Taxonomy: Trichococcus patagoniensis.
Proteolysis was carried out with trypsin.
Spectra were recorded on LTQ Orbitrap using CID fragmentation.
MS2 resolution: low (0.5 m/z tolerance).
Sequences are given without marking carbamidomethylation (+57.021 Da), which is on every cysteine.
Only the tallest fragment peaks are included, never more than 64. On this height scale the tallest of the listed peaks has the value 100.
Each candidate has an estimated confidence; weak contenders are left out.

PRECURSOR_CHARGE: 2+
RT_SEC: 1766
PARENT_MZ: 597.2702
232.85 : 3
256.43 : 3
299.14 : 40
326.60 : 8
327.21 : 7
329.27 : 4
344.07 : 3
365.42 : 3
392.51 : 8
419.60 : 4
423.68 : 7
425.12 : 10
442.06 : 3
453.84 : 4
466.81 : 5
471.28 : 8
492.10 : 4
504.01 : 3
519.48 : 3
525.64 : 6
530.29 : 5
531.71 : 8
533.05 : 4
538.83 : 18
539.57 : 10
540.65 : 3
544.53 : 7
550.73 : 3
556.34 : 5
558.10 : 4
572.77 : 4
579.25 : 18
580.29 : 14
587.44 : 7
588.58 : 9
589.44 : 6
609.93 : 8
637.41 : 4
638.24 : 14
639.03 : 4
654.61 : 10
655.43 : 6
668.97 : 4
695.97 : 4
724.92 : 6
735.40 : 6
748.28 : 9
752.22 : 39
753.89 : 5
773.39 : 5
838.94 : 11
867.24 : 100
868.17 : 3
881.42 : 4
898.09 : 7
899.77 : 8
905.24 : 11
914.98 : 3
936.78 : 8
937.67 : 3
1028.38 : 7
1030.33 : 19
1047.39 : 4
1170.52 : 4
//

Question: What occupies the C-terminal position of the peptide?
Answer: Lysine (K)

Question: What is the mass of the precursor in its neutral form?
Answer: Neutral mass = 2 × (m/z − 1.00728) = 1192.526 Da.

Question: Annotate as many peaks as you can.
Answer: 425.12 -> y3, 638.24 -> y5, 752.22 -> y6, 867.24 -> y7, 1030.33 -> y8, 442.06 -> b3, 1047.39 -> b8, 299.14 -> a2, 868.17 -> y7 isotope

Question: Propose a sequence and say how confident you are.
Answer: YYDNVNFMK
Confidence: near certain, 99%

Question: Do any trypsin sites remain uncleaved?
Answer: None present.

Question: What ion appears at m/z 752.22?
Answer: The m/z 752.22 peak is y6, meaning the last 6 residues (NVNFMK), charge 1+.